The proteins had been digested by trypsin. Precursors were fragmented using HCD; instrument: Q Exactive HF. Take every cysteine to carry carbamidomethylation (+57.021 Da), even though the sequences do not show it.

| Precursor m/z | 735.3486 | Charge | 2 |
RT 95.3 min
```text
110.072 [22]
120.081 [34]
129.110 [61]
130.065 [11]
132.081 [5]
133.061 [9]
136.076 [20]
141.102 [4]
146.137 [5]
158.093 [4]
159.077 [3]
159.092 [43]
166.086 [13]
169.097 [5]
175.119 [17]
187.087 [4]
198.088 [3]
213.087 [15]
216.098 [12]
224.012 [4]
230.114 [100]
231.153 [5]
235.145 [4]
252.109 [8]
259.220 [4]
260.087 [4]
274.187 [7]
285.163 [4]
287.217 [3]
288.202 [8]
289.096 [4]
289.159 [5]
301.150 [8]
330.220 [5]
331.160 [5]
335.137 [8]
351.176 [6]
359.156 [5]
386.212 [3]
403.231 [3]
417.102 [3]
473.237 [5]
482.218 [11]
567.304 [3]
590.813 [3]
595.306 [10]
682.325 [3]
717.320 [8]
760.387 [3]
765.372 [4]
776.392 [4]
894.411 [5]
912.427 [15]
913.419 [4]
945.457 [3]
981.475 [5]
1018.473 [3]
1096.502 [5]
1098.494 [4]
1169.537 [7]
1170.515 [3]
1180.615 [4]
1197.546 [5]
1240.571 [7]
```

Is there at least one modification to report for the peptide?
No, none.

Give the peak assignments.
133.061 y1 +N, 230.114 y2 +P, 301.150 y3 +A, 252.109 b2 +HN, 351.176 b3 +V, 482.218 b4 +M, 595.306 b5 +I, 682.325 b6 +S, 912.427 b8 +TE, 1098.494 b9 +W, 1169.537 b10 +A, 1240.571 b11 +A, 213.087 y2-NH3, 765.372 b7-H2O, 894.411 b8-H2O, 567.304 a5, 141.102 internal AP-CO, 169.097 internal AP, 110.072 Imm-H, 159.092 Imm-W

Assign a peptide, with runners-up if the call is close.
HNVMISTEWAAPN
Confidence in the match: near certain

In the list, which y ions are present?
y1, y2 and y3.